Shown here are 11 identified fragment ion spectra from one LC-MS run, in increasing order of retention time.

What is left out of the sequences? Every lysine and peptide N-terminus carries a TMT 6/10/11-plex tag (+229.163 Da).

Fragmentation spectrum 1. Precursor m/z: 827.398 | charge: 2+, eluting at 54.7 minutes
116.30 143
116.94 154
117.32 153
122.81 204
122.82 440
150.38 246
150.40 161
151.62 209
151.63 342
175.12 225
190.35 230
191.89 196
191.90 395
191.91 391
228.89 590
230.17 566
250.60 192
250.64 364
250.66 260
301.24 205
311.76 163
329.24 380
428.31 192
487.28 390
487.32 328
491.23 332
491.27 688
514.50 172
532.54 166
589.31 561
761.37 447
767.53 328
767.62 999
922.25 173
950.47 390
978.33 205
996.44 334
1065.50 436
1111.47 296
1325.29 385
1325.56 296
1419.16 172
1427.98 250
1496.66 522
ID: VVDDYEDNQATR
Reliability: 99%
Alternatives: none in contention
Calculated monoisotopic mass: 1652.7845 Da
Species: Lacticaseibacillus rhamnosus
What each peak is:
175.12 y_1
230.17 intact tag
301.24 a_1
329.24 b_1
428.31 b_2
589.31 y_5
950.47 b_6
996.44 y_8
1065.50 b_7
1111.47 y_9
1325.56 y_11

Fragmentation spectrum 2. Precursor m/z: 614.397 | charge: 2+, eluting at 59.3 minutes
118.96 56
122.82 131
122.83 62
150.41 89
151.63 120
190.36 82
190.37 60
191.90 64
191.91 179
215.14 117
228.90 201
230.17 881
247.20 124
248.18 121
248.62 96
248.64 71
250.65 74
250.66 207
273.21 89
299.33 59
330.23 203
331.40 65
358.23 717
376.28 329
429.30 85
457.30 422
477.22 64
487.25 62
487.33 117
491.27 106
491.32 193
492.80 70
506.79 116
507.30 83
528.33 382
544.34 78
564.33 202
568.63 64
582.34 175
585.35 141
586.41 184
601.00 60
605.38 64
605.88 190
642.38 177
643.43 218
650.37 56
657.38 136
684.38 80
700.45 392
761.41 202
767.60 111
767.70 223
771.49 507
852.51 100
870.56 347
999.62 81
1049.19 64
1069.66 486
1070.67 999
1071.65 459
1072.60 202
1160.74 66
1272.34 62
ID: QVAGGPLK
Reliability: 99%
Alternatives: none in contention
Calculated monoisotopic mass: 1226.7753 Da
Species: Lacticaseibacillus rhamnosus
What each peak is:
230.17 intact tag
330.23 a_1
358.23 b_1
376.28 y_1
429.30 a_2
457.30 b_2
528.33 b_3
585.35 b_4
586.41 y_3
605.38 precursor-18(2+)
605.88 precursor-17(2+)
642.38 b_5
643.43 y_4
700.45 y_5
771.49 y_6
852.51 b_7
870.56 y_7

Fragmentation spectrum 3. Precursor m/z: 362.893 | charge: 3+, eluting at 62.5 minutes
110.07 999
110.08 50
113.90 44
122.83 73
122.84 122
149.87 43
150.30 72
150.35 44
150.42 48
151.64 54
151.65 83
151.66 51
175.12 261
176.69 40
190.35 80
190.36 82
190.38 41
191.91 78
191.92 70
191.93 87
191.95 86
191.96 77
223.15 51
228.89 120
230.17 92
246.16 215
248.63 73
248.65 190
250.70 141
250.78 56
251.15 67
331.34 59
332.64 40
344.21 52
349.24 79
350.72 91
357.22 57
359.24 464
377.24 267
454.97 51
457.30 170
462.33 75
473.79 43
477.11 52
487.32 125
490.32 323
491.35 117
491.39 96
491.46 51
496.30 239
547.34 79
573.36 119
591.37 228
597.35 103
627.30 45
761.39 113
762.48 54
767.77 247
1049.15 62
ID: FITHLAR
Reliability: 99%
Alternatives: none in contention
Calculated monoisotopic mass: 1085.6549 Da
What each peak is:
110.07 imm H
175.12 y_1
223.15 internal-HL-28
230.17 intact tag
246.16 y_2
248.65 y_4(2+)
251.15 internal-HL
349.24 a_1
359.24 y_3
377.24 b_1
462.33 a_2
490.32 b_2
496.30 y_4
573.36 b_3-18
591.37 b_3
597.35 y_5

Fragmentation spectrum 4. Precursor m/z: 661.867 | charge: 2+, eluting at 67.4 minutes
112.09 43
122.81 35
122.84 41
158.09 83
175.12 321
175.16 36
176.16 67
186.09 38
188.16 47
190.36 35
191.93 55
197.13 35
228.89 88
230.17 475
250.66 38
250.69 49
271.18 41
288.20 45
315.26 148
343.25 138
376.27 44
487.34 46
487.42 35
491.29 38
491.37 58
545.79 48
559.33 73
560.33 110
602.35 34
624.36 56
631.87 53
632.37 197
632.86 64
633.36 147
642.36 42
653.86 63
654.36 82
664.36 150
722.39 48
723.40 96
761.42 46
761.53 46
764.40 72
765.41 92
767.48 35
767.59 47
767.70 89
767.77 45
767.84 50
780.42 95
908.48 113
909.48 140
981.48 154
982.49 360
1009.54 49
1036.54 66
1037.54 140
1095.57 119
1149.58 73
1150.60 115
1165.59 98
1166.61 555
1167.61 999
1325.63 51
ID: ISEYGQQLR
Reliability: 90%
Alternatives: none in contention
Calculated monoisotopic mass: 1321.7193 Da
Species: Lacticaseibacillus rhamnosus
What each peak is:
112.09 imm R-17
158.09 y_1-17
175.12 y_1
230.17 intact tag
271.18 y_2-17
288.20 y_2
315.26 a_1
343.25 b_1
559.33 b_3
722.39 b_4
764.40 y_6

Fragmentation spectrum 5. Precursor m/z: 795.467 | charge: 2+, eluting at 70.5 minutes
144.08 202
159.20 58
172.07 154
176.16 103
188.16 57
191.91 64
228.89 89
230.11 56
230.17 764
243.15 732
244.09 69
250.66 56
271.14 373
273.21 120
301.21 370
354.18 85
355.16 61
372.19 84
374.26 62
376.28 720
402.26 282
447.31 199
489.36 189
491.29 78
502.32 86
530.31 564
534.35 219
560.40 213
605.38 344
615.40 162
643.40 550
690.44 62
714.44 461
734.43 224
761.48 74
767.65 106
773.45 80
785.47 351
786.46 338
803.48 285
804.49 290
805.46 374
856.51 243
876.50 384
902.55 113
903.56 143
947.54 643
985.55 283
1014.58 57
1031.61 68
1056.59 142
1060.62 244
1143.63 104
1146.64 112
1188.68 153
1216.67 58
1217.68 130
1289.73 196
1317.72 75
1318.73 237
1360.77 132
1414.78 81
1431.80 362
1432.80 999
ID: ATQIAAAEASAK
Reliability: 99%
Alternatives: none in contention
Calculated monoisotopic mass: 1588.9190 Da
What each peak is:
230.11 internal-TQ
230.17 intact tag
273.21 a_1
301.21 b_1
374.26 a_2
376.28 y_1
402.26 b_2
447.31 y_2
502.32 a_3
530.31 b_3
534.35 y_3
605.38 y_4
615.40 a_4
643.40 b_4
714.44 b_5
734.43 y_5
785.47 b_6
786.46 precursor-18(2+)
805.46 y_6
856.51 b_7
876.50 y_7
947.54 y_8
985.55 b_8
1056.59 b_9
1060.62 y_9
1143.63 b_10
1188.68 y_10
1289.73 y_11

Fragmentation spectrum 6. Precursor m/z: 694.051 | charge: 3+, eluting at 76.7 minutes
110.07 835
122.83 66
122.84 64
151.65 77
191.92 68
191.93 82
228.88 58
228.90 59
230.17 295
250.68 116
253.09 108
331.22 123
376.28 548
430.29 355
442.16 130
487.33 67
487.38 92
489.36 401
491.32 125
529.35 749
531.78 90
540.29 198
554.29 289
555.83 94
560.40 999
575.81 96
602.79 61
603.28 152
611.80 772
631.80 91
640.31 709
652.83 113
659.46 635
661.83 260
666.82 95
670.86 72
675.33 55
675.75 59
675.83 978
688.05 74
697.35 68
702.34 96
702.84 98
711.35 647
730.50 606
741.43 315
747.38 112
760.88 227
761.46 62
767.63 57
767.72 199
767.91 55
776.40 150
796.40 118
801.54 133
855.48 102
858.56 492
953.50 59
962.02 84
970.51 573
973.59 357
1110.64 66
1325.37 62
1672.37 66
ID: TVVPDNDHDGAAVAIK
Reliability: 99%
Alternatives: none in contention
Calculated monoisotopic mass: 2079.1366 Da
What each peak is:
110.07 imm H
230.17 intact tag
253.09 internal-DH
331.22 b_1
376.28 y_1
430.29 b_2
442.16 internal-PDND
489.36 y_2
529.35 b_3
554.29 b_8(2+)
555.83 y_9(2+)
560.40 y_3
602.79 b_9-18(2+)
603.28 b_9-17(2+)
611.80 b_9(2+)
640.31 b_10(2+)
659.46 y_4
666.82 b_11-18(2+)
675.83 b_11(2+)
688.05 precursor-18(3+)
702.34 b_12-18(2+)
702.84 b_12-18(2+)+i
711.35 b_12(2+)
730.50 y_5
741.43 b_5
760.88 b_13(2+)
776.40 y_13(2+)
796.40 b_14(2+)
801.54 y_6
855.48 b_6
858.56 y_7
970.51 b_7
973.59 y_8
1110.64 y_9

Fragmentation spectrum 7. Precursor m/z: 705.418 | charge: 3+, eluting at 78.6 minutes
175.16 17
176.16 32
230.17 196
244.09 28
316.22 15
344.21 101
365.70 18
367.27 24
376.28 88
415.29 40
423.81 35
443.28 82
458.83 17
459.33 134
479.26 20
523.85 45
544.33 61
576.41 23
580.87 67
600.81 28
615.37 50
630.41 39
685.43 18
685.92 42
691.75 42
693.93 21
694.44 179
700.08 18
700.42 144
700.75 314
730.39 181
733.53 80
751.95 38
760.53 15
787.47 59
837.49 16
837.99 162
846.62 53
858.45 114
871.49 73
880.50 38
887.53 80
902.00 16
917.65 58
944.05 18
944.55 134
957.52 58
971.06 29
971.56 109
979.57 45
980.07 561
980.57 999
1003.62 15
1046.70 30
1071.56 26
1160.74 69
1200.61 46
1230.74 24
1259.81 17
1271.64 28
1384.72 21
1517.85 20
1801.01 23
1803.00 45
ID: TPQQAAQNEALKK
Reliability: 90%
Alternatives: none in contention
Calculated monoisotopic mass: 2113.2464 Da
What each peak is:
230.17 intact tag
367.27 y_2(2+)
376.28 y_1
423.81 y_3(2+)
459.33 y_4(2+)
523.85 y_5(2+)
580.87 y_6(2+)
733.53 y_2
846.62 y_3
917.65 y_4
1046.70 y_5
1160.74 y_6

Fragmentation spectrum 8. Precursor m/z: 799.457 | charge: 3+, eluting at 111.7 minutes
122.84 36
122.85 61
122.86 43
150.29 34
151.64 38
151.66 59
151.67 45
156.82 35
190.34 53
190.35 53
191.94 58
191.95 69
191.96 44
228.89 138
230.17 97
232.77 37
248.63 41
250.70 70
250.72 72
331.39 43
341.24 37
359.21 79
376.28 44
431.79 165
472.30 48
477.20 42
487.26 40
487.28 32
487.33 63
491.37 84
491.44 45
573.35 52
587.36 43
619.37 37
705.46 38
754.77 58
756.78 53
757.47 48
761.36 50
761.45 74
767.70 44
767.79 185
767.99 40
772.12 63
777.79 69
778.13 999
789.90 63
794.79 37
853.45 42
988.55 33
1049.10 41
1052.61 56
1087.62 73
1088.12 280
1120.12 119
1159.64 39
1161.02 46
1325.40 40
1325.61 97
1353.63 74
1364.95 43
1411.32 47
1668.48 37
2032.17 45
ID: EITALTTAEM[+15.9949]LDKEK
Reliability: 90%
Alternatives: none in contention
Calculated monoisotopic mass: 2395.3489 Da
Species: Lacticaseibacillus rhamnosus
What each peak is:
230.17 intact tag
359.21 b_1
376.28 y_1
431.79 y_3(2+)
472.30 b_2
573.35 b_3
587.36 y_6-64(2+)
619.37 y_6(2+)
757.47 b_5
778.13 precursor-64(3+)
1159.64 b_9

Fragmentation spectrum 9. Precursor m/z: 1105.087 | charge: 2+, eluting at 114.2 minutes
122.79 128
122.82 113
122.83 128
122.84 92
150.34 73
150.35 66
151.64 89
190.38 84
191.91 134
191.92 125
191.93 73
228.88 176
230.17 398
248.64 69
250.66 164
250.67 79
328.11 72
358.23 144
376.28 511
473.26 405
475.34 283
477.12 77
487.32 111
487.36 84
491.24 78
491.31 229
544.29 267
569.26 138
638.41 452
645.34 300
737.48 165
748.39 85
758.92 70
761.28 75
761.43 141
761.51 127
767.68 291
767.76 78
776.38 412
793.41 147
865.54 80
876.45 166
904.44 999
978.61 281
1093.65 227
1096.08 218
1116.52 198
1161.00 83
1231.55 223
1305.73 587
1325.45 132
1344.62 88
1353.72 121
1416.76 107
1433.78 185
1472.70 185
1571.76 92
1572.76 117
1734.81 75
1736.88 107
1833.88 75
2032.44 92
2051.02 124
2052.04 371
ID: QDATMQPDDLQVYVK
Reliability: 99%
Alternatives: none in contention
Calculated monoisotopic mass: 2208.1502 Da
What each peak is:
230.17 intact tag
328.11 internal-PDD
358.23 b_1
376.28 y_1
473.26 b_2
475.34 y_2
544.29 b_3
569.26 internal-PDDLQ
638.41 y_3
645.34 b_4
737.48 y_4
748.39 a_5
776.38 b_5
876.45 a_6
904.44 b_6
978.61 y_6
1093.65 y_7
1096.08 precursor-18(2+)
1116.52 b_8
1231.55 b_9
1305.73 y_9
1344.62 b_10
1416.76 y_10-17
1433.78 y_10
1472.70 b_11
1571.76 b_12
1572.76 b_12+i
1734.81 b_13
1833.88 b_14

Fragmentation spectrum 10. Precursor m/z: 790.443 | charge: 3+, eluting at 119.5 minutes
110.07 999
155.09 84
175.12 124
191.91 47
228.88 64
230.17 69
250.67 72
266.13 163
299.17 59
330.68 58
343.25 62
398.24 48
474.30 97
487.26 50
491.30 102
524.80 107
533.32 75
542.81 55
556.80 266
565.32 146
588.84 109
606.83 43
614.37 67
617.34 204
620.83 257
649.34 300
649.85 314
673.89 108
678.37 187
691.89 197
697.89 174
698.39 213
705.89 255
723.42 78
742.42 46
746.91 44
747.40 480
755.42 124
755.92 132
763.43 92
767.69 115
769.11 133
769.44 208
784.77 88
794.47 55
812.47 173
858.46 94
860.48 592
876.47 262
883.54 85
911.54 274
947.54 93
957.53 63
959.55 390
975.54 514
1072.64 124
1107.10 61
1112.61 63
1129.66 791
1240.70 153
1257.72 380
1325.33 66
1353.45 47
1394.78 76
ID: LM[+15.9949]TSPTVHQGLVIGSEVLSR
Reliability: 99%
Alternatives: none in contention
Calculated monoisotopic mass: 2368.2987 Da
Species: Lacticaseibacillus rhamnosus
What each peak is:
110.07 imm H
175.12 y_1
230.17 intact tag
266.13 internal-HQ
299.17 internal-QGL
343.25 b_1
398.24 internal-QGLV
474.30 y_4
556.80 b_8(2+)
614.37 b_4-64
620.83 b_9(2+)
649.34 b_10(2+)
649.85 b_10(2+)+i
678.37 b_4
697.89 y_13(2+)
698.39 y_13(2+)+i
705.89 b_11(2+)
746.91 b_12-17(2+)
747.40 y_7
755.42 b_12(2+)
755.92 b_12(2+)+i
769.11 precursor-64(3+)
769.44 precursor-64(3+)+i
784.77 precursor-17(3+)
812.47 b_6-64
858.46 b_6-18
860.48 y_8
876.47 b_6
911.54 b_7-64
947.54 a_7
957.53 b_7-18
959.55 y_9
975.54 b_7
1072.64 y_10
1112.61 b_8
1129.66 y_11
1257.72 y_12
1394.78 y_13

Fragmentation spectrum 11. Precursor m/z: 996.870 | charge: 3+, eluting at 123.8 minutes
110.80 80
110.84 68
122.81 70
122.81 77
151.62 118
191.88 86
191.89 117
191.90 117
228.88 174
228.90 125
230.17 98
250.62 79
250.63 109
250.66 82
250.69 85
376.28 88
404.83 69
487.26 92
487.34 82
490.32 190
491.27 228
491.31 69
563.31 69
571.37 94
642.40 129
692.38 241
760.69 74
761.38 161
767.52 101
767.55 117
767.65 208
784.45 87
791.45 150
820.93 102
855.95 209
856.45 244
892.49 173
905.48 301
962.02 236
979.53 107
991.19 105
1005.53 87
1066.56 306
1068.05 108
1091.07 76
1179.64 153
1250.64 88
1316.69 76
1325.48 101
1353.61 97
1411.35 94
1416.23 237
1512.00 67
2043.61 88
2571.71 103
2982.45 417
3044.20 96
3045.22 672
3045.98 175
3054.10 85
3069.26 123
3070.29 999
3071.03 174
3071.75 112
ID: EVLAPDRDVETANAVISSTVSDNK
Reliability: 99%
Alternatives: none in contention
Calculated monoisotopic mass: 2987.5817 Da
What each peak is:
230.17 intact tag
376.28 y_1
490.32 y_2
563.31 b_8(2+)
571.37 b_3
642.40 b_4
692.38 y_4
791.45 y_5
855.95 b_14(2+)
856.45 b_14(2+)+i
892.49 y_6
905.48 b_15(2+)
962.02 b_16(2+)
979.53 y_7
991.19 precursor-17(3+)
1005.53 b_17(2+)
1066.56 y_8
1068.05 y_18(2+)
1091.07 b_19-17(2+)
1179.64 y_9

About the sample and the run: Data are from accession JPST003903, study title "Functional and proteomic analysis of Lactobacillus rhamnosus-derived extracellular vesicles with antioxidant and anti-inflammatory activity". Sample origin: Lacticaseibacillus rhamnosus. The study compares the proteomes of naturally secreted extracellular vesicles (EVs) and artificially generated cell-derived vesicles (CDVs) from a water kefir isolate of Lactobacillus rhamnosus. The vesicle types were also compared in antioxidant and anti-inflammatory cell assays. Six samples were TMT 6-plex labelled and pooled into one LC-MS/MS run. The sample: strain: BS-Pro-8 (KCTC 15876BP); material: bacterial vesicles (extracellular vesicles and cell-derived vesicles, pooled); method: TMT 6-plex, nano-LC C18, Orbitrap Exploris 480; tmt channels: extracellular vesicles and cell-derived vesicles. Protease for the digest: trypsin. Fragmentation was done with HCD.